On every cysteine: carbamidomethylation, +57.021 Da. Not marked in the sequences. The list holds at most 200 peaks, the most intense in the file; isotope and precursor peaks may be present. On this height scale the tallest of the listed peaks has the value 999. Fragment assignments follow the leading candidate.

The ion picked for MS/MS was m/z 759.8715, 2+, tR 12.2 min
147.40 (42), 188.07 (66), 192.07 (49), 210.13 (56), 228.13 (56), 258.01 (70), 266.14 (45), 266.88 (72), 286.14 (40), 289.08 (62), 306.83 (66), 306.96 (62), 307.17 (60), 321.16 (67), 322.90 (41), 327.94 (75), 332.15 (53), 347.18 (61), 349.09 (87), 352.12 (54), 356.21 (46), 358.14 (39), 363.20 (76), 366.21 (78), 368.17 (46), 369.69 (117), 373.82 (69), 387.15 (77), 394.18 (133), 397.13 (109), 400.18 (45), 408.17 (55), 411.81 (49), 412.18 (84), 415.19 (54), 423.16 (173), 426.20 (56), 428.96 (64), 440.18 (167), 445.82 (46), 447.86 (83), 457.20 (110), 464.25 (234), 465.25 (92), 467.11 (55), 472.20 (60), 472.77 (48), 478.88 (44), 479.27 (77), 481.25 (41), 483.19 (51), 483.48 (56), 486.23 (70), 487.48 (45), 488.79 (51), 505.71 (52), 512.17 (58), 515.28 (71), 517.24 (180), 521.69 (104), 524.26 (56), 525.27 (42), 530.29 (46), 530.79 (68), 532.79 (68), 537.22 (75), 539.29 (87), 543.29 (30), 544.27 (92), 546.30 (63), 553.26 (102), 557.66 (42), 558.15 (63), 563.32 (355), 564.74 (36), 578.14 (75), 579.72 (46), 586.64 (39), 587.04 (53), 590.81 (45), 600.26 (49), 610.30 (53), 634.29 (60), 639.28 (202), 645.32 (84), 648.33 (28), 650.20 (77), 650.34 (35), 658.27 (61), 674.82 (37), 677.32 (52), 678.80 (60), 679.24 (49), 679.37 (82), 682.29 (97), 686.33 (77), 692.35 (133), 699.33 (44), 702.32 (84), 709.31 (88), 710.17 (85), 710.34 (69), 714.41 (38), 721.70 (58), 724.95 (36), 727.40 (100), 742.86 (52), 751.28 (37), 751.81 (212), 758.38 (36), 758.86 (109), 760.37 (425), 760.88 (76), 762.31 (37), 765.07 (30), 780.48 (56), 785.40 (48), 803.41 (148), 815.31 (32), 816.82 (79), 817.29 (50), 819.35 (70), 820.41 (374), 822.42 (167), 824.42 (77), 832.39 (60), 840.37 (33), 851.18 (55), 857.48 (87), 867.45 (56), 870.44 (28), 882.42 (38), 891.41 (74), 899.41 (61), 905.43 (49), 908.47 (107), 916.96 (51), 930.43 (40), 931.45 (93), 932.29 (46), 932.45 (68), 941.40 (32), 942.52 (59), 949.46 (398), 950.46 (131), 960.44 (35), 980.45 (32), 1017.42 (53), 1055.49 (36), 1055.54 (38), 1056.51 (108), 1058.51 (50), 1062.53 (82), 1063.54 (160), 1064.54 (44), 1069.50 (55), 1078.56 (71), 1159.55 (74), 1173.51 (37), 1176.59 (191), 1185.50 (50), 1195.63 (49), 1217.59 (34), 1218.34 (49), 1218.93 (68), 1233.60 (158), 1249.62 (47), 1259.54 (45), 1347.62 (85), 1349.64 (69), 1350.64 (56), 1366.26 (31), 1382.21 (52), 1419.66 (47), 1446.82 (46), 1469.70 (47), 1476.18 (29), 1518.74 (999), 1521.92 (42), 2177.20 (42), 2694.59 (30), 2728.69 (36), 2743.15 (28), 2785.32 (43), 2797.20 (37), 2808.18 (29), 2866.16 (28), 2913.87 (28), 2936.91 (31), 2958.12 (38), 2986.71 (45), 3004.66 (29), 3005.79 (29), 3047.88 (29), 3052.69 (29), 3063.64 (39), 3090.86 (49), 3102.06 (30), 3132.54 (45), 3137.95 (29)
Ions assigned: 1518.74 is prec | 949.46 is y8 | 820.41 is y7 | 563.32 is y5 | 464.25 is y4 | 1176.59 is y10 | 440.18 is b5-NH3 | 1233.60 is y11 | 692.35 is y6 | 950.46 is y8 isotope | 457.20 is b5 | 553.26 is b6-NH3 | 682.29 is b7-NH3 | 931.45 is y8-H2O | 465.25 is y4 isotope | 1062.53 is y9 | 387.15 is EQE internal | 363.20 is y3 | 1159.55 is y10-NH3 | 710.34 is y13²⁺ | 932.45 is y8-H2O isotope | 546.30 is y5-NH3 | 1419.66 is y13 | 400.18 is N[Deamidated]GNL internal | 699.33 is b7 | 286.14 is b3 | 674.82 is y12²⁺ | 1055.49 is b10
Likeliest peptide: VAN[Deamidated]GNLEQEVTSTR - 0.90
Modified residues: deamidation on N3; Elemental formula: C61H103N19O26; Bond coverage: 11 of 13; From protein: Sensory rhodopsin I transducer (htr1, P0DMI3); Residues whose order the peaks leave open: S12-R14

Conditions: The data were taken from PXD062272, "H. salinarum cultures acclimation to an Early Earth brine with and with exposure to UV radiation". The origin of the sample is Halobacterium salinarum NRC-1. Sample conditions: strain: NRC-1; material: cell envelope extract; extract: cell envelope proteins, tryptic digest. Digestion was done with trypsin. The data come from maXis.